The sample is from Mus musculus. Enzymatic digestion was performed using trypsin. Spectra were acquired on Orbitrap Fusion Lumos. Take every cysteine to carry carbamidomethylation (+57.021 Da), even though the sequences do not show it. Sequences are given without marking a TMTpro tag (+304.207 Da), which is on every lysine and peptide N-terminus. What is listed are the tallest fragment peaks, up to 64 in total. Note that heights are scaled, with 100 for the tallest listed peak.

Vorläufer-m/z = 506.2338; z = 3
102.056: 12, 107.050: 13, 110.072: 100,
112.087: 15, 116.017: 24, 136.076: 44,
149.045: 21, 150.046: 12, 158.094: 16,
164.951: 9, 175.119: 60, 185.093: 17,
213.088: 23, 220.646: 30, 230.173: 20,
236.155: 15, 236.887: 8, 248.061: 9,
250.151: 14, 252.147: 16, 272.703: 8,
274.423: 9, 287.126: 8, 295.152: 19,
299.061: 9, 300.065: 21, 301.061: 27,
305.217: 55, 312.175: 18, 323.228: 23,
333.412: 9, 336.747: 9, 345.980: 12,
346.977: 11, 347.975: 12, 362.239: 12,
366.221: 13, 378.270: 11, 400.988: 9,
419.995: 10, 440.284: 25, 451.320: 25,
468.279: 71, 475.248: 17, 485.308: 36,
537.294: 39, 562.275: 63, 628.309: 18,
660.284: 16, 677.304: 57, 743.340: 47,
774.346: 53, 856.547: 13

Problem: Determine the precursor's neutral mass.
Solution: 1515.680 Da; that is (m/z − 1.00728) times 3.

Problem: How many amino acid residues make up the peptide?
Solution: 9 residues long.

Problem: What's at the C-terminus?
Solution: That is arginine (R).

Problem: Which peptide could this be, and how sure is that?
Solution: YCDPDSYHR
Assignment confidence: secure, 99%

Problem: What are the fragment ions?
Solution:
175.119  y1
312.175  y2
475.248  y3
562.275  y4
677.304  y5
774.346  y6
468.279  b1
628.309  b2
743.340  b3
158.094  y1-NH3
295.152  y2-NH3
660.284  y5-NH3
440.284  a1
185.093  int(DP-CO)
213.088  int(DP)
110.072  imm(H)
112.087  imm(R-NH3)
136.076  imm(Y)
305.217  intact tag